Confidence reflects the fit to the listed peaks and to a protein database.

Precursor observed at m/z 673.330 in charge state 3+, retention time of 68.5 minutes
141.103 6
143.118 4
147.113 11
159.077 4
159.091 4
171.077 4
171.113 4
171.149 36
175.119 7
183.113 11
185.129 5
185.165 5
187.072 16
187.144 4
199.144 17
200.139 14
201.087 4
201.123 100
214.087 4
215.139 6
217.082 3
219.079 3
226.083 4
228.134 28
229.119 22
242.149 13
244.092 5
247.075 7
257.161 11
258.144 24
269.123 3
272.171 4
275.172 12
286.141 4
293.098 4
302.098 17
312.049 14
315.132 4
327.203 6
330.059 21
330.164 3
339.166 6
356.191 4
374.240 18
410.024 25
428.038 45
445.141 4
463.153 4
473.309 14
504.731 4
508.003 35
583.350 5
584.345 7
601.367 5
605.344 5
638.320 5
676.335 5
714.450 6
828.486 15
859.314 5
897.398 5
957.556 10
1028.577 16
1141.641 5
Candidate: DLGEDMDTLAENLQVVQK (0.99)
Mods: none
Chemical formula: C84H140N22O33S
Theoretical neutral mass: 2016.9674 Da
Explained intensity: 42%
Cleavages seen: 10 of 17
From protein: Soluble cytochrome b562 (cybC, A0A377WSS2)
Location: 24-41
Observed mass: 2016.968 Da
Labelled peaks: 147.11: y1; 201.12: a2; 229.12: b2; 257.16: y2-H2O; 258.14: a3; 275.17: y2; 286.14: b3; 302.10: GED internal; 315.13: AEN internal; 327.20: QVV internal; 330.16: DTL internal; 356.19: NLQ internal; 374.24: y3; 463.15: DMDT internal; 473.31: y4; 584.35: y5-NH3; 601.37: y5; 714.45: y6; 828.49: y7; 859.31: b8-H2O; 1028.58: y9

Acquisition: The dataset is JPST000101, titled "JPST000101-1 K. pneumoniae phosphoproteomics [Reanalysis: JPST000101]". Species of origin: Klebsiella pneumoniae. The sample: extract: phosphopeptide enrichment. The proteins had been digested by trypsin. The spectra were recorded on TripleTOF 5600.